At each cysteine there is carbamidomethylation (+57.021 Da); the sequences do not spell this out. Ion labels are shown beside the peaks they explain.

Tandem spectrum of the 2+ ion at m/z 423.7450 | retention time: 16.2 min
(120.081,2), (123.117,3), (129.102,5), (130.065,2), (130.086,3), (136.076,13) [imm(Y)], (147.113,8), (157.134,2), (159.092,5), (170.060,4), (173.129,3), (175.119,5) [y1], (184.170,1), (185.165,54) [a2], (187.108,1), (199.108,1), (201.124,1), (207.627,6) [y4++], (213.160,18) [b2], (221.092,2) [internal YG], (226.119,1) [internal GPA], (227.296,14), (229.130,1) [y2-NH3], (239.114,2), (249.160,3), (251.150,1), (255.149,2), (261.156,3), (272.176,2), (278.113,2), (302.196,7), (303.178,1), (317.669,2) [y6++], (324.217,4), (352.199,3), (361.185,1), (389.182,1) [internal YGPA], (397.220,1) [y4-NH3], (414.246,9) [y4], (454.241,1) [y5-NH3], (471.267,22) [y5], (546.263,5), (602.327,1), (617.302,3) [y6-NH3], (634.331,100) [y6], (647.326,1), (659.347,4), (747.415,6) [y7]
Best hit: VIYGPAAR
Confidence: almost certain, 99%
Modified residues: none; Formula: C39H63N11O10; Theoretical neutral mass: 845.4759 Da; Precursor mass error: -0.6 ppm; Cleavages seen: 5 of 7; Organism: Homo sapiens

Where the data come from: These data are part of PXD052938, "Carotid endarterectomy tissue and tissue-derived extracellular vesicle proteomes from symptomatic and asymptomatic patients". The sample material stems from Homo sapiens. Proteolysis: trypsin. Instrument: Orbitrap Exploris 480, HCD.